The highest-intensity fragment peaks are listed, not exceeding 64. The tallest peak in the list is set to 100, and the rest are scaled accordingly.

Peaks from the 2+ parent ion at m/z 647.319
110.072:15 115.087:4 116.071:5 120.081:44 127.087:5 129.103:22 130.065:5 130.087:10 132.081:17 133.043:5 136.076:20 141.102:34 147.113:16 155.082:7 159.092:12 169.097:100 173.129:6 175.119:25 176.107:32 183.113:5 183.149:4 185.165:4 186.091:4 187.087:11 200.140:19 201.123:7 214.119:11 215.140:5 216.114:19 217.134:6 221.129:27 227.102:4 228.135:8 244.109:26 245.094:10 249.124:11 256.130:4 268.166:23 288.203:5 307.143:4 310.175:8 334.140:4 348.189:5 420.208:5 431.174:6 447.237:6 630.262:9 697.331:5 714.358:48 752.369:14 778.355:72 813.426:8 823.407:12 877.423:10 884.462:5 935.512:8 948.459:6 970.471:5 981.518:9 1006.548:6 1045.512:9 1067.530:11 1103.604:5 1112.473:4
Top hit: FTPAVPM(ox)WSNK (firm)
Modifications: oxidation on M7 | Formula: C60H88N14O16S | Calculated monoisotopic mass: 1292.6223 Da | Explained intensity: 39% | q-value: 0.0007 | Observed mass: 1292.623 Da
Peaks accounted for:
778.36 → y6
714.36 → y6-CH4SO
120.08 → immonium F
221.13 → a2
268.17 → internal PAV
129.10 → y1-H2O
147.11 → y1
159.09 → immonium W
249.12 → b2
877.42 → y7
130.09 → y1-NH3
981.52 → y9-CH4SO
1045.51 → y9
813.43 → y7-CH4SO
948.46 → y8
431.17 → internal PM(ox)W
348.19 → y3
884.46 → y8-CH4SO

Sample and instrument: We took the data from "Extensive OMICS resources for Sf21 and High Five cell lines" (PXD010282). The study covers Spodoptera frugiperda and Trichoplusia ni. Conditions of this sample: strain: Sf21; material: cells; extract: tryptic peptides, high pH reversed-phase prefractionated; method: MaxQuant Andromeda peak list, HCD FTMS. The protease here was trypsin. Peaks come from MaxQuant's processed lists, in which most multiply charged fragments are given as 1+.